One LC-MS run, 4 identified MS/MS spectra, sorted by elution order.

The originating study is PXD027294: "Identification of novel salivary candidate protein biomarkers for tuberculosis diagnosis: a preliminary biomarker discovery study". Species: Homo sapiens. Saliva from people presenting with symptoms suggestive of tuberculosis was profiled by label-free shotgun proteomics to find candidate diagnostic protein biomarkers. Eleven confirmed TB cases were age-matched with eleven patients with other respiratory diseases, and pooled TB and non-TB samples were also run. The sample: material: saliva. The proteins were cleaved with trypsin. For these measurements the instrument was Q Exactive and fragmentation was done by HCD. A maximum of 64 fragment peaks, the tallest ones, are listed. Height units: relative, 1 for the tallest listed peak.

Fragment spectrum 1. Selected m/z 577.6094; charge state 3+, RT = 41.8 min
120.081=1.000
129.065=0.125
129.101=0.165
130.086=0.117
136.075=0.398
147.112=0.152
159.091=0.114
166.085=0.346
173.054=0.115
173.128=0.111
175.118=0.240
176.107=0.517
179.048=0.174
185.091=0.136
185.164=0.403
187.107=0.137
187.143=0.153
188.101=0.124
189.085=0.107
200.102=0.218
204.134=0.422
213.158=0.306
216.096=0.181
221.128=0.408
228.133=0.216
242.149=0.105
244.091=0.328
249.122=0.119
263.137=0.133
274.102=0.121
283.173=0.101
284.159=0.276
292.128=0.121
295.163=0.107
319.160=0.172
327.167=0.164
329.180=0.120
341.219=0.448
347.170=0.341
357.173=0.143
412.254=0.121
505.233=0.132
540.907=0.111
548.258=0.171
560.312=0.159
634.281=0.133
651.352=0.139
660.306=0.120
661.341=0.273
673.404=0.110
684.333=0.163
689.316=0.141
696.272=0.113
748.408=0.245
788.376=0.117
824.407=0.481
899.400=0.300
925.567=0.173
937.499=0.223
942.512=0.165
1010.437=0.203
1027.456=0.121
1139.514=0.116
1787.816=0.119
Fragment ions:
120.081	F immonium
129.101	y1-18
130.086	y1-17
147.112	y1
159.091	W immonium
187.107	y2-17
204.134	y2
221.128	a2
242.149	internal-GAL
244.091	internal-DGA
249.122	b2
274.102	internal-TDG
319.160	y3
341.219	internal-LVQ
357.173	internal-DGAL
412.254	internal-ALVQ
505.233	y4
634.281	y5
684.333	y12^2
899.400	y7
1010.437	y8-17
1027.456	y8
Best hit: FTDGALVQHQEWDGK
ID confidence: 99%
Competing matches: none found

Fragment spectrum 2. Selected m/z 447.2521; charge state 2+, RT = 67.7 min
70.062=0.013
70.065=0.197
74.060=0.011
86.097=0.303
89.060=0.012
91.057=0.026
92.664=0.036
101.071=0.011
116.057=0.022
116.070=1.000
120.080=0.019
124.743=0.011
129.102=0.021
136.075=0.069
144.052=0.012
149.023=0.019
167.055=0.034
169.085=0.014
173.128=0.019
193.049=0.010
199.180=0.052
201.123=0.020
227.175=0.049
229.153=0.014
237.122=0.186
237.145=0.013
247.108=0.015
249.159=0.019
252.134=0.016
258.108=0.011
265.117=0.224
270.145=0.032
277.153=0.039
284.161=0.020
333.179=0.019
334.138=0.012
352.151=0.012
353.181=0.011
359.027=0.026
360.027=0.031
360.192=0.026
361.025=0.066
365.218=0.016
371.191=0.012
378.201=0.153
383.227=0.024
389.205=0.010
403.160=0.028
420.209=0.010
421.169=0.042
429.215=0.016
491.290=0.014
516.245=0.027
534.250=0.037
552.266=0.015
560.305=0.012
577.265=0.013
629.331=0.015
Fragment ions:
70.065	P immonium
74.060	a1
86.097	L/I immonium
116.070	y1
136.075	Y immonium
173.128	internal-IS-28
199.180	internal-LI-28
201.123	internal-IS
227.175	internal-LI
229.153	y2
237.122	a2
247.108	b2-18
249.159	internal-YL-28
265.117	b2
277.153	internal-YL
360.192	b3-18
378.201	b3
491.290	b4
560.305	b5-18
Best hit: TYLISSIP
ID confidence: 95%
Competing matches: none found

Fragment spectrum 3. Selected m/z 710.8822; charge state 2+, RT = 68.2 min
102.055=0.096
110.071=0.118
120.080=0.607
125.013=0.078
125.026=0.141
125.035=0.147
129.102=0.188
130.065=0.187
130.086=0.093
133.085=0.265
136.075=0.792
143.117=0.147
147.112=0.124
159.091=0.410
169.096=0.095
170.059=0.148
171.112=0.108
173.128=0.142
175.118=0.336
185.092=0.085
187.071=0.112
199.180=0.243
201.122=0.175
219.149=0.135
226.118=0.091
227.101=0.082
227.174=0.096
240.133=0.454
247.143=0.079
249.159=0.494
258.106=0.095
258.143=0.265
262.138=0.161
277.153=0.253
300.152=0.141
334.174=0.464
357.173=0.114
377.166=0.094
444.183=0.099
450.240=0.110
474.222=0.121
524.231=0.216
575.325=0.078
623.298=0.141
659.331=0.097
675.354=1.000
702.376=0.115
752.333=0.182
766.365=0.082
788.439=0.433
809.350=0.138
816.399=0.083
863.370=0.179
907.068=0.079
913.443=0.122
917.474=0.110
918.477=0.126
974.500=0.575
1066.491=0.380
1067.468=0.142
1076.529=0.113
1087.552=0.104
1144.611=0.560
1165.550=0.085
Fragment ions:
102.055	E immonium
120.080	F immonium
136.075	Y immonium
143.117	internal-GL-28
171.112	internal-GL
175.118	y1
187.071	internal-GE
226.118	internal-PQ
249.159	a2
277.153	b2
300.152	internal-LGE
334.174	b3
357.173	internal-GLGE
450.240	y4
675.354	y6
788.439	y7
917.474	y8
918.477	y8 iso1
974.500	y9
1144.611	y11
Best hit: LYGLGELPQGFAR
ID confidence: 99%
Competing matches: none found

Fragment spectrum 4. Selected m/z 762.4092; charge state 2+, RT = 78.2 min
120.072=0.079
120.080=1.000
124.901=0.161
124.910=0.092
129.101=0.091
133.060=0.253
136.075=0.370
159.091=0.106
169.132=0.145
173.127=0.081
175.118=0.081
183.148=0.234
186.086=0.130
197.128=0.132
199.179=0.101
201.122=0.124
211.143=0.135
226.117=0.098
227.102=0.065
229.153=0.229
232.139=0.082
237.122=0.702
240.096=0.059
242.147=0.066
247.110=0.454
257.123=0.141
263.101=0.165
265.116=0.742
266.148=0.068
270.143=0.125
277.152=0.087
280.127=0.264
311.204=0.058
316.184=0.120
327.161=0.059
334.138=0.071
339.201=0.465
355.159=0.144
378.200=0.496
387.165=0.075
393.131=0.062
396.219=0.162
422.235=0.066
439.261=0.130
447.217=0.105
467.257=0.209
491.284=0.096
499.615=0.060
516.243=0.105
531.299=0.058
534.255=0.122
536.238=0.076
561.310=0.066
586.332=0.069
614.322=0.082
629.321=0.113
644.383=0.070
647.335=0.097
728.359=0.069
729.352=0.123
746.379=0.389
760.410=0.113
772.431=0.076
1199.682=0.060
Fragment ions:
120.080	F immonium
133.060	y1
136.075	Y immonium
173.127	internal-IS-28
183.148	internal-IP-28
186.086	internal-QG
201.122	internal-IS
211.143	internal-IP
237.122	a2
242.147	internal-LQ
247.110	b2-18
257.123	internal-QGA
263.101	y2-17
265.116	b2
277.152	internal-YL
280.127	y2
334.138	y3-17
339.201	internal-PLQ
378.200	b3
396.219	internal-PLQG
467.257	internal-PLQGA
491.284	b4
536.238	y5
614.322	internal-PLQGAF
647.335	b6-18
729.352	y7-17
746.379	y7
760.410	b7-18
Best hit: TYLISSIPLQGAFN
ID confidence: 99%
Competing matches: none found